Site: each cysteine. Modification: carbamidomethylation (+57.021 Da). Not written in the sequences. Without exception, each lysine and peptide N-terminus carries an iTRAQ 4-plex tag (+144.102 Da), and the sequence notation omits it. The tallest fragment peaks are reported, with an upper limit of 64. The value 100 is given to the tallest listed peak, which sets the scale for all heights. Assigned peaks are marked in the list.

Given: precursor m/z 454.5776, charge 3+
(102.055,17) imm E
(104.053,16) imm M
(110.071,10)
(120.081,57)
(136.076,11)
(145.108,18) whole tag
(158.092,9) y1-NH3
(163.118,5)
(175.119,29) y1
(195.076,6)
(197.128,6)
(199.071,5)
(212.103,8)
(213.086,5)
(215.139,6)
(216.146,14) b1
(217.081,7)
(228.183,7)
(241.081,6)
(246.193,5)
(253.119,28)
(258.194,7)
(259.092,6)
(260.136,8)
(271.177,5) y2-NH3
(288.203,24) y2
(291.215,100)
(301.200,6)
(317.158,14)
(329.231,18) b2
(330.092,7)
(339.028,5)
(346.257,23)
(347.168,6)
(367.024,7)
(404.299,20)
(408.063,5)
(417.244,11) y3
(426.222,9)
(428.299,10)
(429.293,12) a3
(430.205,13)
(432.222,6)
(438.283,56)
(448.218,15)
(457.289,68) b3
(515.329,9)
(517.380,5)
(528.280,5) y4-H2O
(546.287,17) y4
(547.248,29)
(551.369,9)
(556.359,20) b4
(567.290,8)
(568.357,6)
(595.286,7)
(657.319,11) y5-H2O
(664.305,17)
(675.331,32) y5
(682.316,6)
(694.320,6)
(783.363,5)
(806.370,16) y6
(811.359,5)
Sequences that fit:
* ALQVMEEELR, 0.99
Chemical formula: C55[13C]3H100N15[15N]O19S; Monoisotopic mass: 1360.7142 Da; Error: -2.4 ppm; Matched intensity: 36%; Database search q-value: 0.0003; From protein: Golgb1 protein (Golgb1, B2RWW2); Neutral mass: 1360.711 Da

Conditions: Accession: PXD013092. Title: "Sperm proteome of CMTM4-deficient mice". Sample organism: Mus musculus. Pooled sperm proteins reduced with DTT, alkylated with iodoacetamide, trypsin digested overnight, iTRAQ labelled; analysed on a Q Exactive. Enzymatic digestion was performed using trypsin. Note that the instrument was Q Exactive.